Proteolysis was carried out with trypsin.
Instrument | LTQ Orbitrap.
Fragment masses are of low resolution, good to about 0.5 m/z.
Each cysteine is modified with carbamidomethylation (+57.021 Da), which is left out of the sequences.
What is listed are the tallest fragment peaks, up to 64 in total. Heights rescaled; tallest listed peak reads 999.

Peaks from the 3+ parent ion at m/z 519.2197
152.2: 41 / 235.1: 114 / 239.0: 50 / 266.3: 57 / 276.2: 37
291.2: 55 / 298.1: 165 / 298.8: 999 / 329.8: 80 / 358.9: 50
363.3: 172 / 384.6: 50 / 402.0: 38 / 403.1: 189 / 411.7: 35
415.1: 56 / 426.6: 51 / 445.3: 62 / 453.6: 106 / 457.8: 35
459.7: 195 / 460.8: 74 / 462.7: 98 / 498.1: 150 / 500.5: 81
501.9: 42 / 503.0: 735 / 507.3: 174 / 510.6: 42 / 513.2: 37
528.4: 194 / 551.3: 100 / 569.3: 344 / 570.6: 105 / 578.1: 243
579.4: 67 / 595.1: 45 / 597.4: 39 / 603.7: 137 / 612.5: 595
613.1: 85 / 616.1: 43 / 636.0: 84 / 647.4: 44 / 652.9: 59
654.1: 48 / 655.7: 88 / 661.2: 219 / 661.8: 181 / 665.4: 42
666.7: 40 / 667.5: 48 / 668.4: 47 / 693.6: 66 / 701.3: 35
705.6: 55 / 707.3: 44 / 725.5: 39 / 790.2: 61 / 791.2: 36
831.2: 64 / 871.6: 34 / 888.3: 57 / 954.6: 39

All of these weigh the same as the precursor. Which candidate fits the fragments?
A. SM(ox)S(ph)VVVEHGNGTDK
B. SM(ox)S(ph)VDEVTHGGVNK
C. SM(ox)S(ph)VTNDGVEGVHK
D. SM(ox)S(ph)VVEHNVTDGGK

Choose C, SM(ox)S(ph)VTNDGVEGVHK. Matching b and y ions: 9 for A, 8 for B, 13 for C and 7 for D.

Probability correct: 95%
Interpreted peaks:
- y(5), 569.3
- y(7), 725.5
- y(7)++, 363.3
- y(9), 954.6
- y(10)++, 528.4
- y(11)++, 578.1
- y(12)++, 661.2
- b(2), 235.1
- b(3), 402.0
- b(7), 831.2
- b(8), 888.3
- y(5)-H2O, 551.3
- y(12)-H3PO4++, 612.5
- b(4)-H3PO4, 403.1
- b(8)-H3PO4, 790.2
- b(8)-H3PO4 isotope, 791.2